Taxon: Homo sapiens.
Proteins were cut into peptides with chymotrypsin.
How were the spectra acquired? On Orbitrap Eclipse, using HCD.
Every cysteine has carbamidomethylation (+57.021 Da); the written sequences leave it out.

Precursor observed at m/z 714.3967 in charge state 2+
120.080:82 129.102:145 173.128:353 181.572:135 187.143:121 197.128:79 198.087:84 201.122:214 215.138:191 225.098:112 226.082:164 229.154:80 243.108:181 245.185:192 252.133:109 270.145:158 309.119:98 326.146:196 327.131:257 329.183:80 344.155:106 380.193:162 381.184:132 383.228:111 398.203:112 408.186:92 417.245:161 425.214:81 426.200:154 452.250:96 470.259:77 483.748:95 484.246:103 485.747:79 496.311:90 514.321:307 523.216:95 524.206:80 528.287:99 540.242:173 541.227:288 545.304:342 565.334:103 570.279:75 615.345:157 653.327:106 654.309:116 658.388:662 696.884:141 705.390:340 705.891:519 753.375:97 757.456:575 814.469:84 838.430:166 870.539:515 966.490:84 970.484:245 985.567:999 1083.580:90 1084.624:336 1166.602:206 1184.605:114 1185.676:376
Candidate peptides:
1. QNTVDLVIQREL (confidence 99%)
PTMs: none
Formula: C61H106N18O21
Theoretical neutral mass: 1426.7780 Da
Intensity explained: 58%
Bonds covered: 8 of 11
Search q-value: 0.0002
Protein's organism: Homo sapiens
Residues the ladder does not order: Q1-N2, R10-L12
Explained peaks: 417.25 = y3 | 545.30 = y4 | 658.39 = y5 | 757.46 = y6 | 870.54 = y7 | 985.57 = y8 | 1185.68 = y10 | 243.11 = b2 | 344.16 = b3 | 225.10 = b2-H2O | 226.08 = b2-NH3 | 326.15 = b3-H2O | 327.13 = b3-NH3 | 425.21 = b4-H2O | 426.20 = b4-NH3 | 540.24 = b5-H2O | 541.23 = b5-NH3 | 653.33 = b6-H2O | 654.31 = b6-NH3 | 753.38 = b7-NH3 | 705.39 = p-H2O^2 | 173.13 = int(TV-CO) | 201.12 = int(TV) | 705.89 = p-H2O^2 isotope